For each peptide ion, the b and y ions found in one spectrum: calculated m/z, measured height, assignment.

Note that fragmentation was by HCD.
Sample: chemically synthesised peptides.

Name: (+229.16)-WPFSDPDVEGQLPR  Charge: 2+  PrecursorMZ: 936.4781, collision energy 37
175.119[4] (y_1)
272.172[12] (y_2)
385.256[4] (y_3)
416.250[58] (b_1)
513.314[3] (y_4)
570.336[29] (y_5)
660.371[4] (b_3)
699.378[4] (y_6)
747.403[3] (b_4)
798.447[42] (y_7)
862.430[27] (b_5)
913.474[2] (y_8)
1010.527[100] (y_9)
1074.509[9] (b_7)
1125.553[3] (y_10)
1173.578[2] (b_8)
1212.585[5] (y_11)
1302.620[1] (b_9)
1359.654[4] (y_12)
1456.707[27] (y_13)
1487.700[1] (b_11)

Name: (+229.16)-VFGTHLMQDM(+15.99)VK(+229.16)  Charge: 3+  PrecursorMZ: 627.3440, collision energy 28
376.276[40] (y_1)
386.221[100] (b_5++)
442.763[80] (b_6++)
475.344[20] (y_2)
508.283[33] (b_7++)
572.313[27] (b_8++)
622.380[20] (y_3)
629.826[47] (b_9++)
634.376[27] (b_4)
703.344[13] (b_10++)
737.406[20] (y_4)
771.435[20] (b_5)
865.465[13] (y_5)
884.519[7] (b_6)
996.506[13] (y_6)

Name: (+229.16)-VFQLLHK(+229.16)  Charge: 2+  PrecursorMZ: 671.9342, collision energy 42
329.239[81] (b_1)
376.276[96] (y_1)
476.307[46] (b_2)
513.335[93] (y_2)
604.366[100] (b_3)
626.419[31] (y_3)
717.450[57] (b_4)
739.503[14] (y_4)
830.534[31] (b_5)
867.561[4] (y_5)
967.593[4] (b_6)
1014.630[10] (y_6)

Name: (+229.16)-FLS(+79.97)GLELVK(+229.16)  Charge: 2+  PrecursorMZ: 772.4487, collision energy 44
376.276[100] (y_1)
377.239[96] (b_1)
475.344[44] (y_2)
490.323[32] (b_2)
588.428[31] (y_3)
717.471[17] (y_4)
887.576[11] (y_6)

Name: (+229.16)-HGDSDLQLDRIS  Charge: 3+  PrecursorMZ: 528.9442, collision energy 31
106.050[3] (y_1)
110.071[2] (immonium H)
184.118[2] (b_1++)
270.142[12] (b_3++)
302.177[1] (y_5++)
313.658[9] (b_4++)
367.229[7] (b_1)
371.172[77] (b_5++)
375.235[10] (y_3)
424.251[2] (b_2)
427.714[9] (b_6++)
490.262[32] (y_4)
491.743[9] (b_7++)
539.278[12] (b_3)
603.346[76] (y_5)
626.310[6] (b_4)
683.849[9] (b_10++)
731.405[56] (y_6)
741.336[100] (b_5)
844.489[7] (y_7)
854.421[26] (b_6)
959.516[2] (y_8)
982.479[7] (b_7)
1046.548[2] (y_9)

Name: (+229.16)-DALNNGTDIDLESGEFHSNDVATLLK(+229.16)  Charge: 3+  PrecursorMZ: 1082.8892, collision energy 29
345.197[20] (b_1)
376.276[75] (y_1)
416.234[15] (b_2)
489.360[44] (y_2)
529.318[26] (b_3)
602.444[24] (y_3)
643.361[24] (b_4)
663.883[30] (y_10++)
703.492[42] (y_4)
737.417[25] (y_11++)
757.404[19] (b_5)
774.529[73] (y_5)
830.449[11] (y_13++)
873.597[42] (y_6)
873.965[24] (y_14++)
915.473[10] (b_7)
988.624[20] (y_7)
995.028[21] (y_16++)
1029.484[36] (b_17++)
1030.500[64] (b_8)
1052.542[11] (y_17++)
1073.000[15] (b_18++)
1102.667[42] (y_8)
1130.022[15] (b_19++)
1143.584[26] (b_9)
1187.535[44] (b_20++)
1189.699[100] (y_9)
1237.069[15] (b_21++)
1258.611[73] (b_10)
1272.588[13] (b_22++)
1326.758[28] (y_10)
1371.695[25] (b_11)
1436.196[9] (b_25++)
1473.826[15] (y_11)
1500.738[30] (b_12)
1773.834[17] (b_15)
1920.902[10] (b_16)

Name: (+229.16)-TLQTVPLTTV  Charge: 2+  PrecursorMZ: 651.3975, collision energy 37
118.086[3] (y_1)
219.134[26] (y_2)
320.182[7] (y_3)
331.218[10] (b_1)
444.302[16] (b_2)
530.318[16] (y_5)
572.361[38] (b_3)
629.387[14] (y_6)
673.408[100] (b_4)
772.477[93] (b_5)
869.529[3] (b_6)
982.613[11] (b_7)
1083.661[2] (b_8)

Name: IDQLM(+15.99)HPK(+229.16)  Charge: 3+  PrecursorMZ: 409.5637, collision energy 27
229.118[15] (b_2)
237.168[7] (y_2++)
305.697[12] (y_3++)
357.177[7] (b_3)
376.276[7] (y_1)
379.215[12] (y_4++)
435.757[14] (y_5++)
473.328[41] (y_2)
499.786[19] (y_6++)
557.300[100] (y_7++)
610.387[8] (y_3)
757.423[2] (y_4)

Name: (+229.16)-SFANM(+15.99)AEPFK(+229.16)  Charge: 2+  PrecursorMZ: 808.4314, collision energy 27
317.202[13] (b_1)
376.276[21] (y_1)
464.271[14] (b_2)
523.344[5] (y_2)
535.308[21] (b_3)
620.397[100] (y_3)
649.351[14] (b_4)
650.334[3] (y_9++)
749.440[13] (y_4)
796.386[11] (b_5)
820.477[15] (y_5)
867.423[8] (b_6)
967.512[4] (y_6)
996.466[34] (b_7)
1081.555[6] (y_7)
1299.661[4] (y_9)

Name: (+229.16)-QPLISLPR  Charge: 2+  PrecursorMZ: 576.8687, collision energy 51
175.119[33] (y_1)
272.172[33] (y_2)
358.229[100] (b_1)
385.256[5] (y_3)
455.282[15] (b_2)
472.288[9] (y_4)
585.372[5] (y_5)
681.450[10] (b_4)
698.456[3] (y_6)
768.482[5] (b_5)
795.509[11] (y_7)